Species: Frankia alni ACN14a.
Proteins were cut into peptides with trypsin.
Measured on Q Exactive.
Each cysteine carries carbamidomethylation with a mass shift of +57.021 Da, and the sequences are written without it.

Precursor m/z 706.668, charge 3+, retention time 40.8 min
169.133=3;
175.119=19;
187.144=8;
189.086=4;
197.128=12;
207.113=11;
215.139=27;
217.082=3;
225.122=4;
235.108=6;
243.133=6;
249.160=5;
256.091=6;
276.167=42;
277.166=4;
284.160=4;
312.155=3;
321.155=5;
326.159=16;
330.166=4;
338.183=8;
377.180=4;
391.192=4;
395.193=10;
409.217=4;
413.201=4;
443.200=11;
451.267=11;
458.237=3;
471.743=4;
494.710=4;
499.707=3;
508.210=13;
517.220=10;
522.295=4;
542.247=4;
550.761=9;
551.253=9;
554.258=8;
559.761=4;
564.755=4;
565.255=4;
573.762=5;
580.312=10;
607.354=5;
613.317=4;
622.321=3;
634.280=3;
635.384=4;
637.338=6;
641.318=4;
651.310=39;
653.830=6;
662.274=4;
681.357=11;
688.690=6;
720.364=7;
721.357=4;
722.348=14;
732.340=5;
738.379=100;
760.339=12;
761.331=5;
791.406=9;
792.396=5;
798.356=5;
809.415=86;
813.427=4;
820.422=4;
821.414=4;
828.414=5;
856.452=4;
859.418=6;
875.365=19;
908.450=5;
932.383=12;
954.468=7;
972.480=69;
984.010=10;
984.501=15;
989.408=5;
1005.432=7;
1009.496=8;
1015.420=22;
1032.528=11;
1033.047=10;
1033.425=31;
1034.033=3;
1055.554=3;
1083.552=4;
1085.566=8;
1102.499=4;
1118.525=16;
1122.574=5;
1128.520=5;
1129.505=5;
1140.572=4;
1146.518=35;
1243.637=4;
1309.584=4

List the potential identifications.
NGDRPGYN(+0.98)GTLYAGTEIYR
Reliability: probable, 95%

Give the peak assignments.
175.119,y1
338.183,y2
451.267,y3
580.312,y4
681.357,y5
738.379,y6
809.415,y7
972.480,y8
1085.566,y9
1243.637,y11
622.321,y11++
443.200,b4
760.339,b7
875.365,b8
932.383,b9
1033.425,b10
517.220,b10++
1146.518,b11
573.762,b11++
1309.584,b12
321.155,y2-NH3
720.364,y6-H2O
721.357,y6-NH3
791.406,y7-H2O
792.396,y7-NH3
954.468,y8-H2O
613.317,y11-H2O++
1015.420,b10-H2O
508.210,b10-H2O++
564.755,b11-H2O++
565.255,b11-NH3++
761.331,b15-NH3++
732.340,a7
1118.525,a11
187.144,internal-TL-CO
197.128,internal-TL-H2O
207.113,internal-YA-CO
215.139,internal-TL
225.122,internal-EI-H2O
235.108,internal-YA
243.133,internal-EI

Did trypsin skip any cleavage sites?
No missed cleavages.

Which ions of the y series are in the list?
y1, y2, y3, y4, y5, y6, y7, y8, y9 and y11.

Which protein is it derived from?
Leu/Ile/Val/Thr-binding protein putative signal peptide (FRAAL1482, Q0RQN5), residues 174 to 192.

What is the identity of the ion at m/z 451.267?
m/z 451.267 = y3; the last 3 residues (IYR), charge 1+.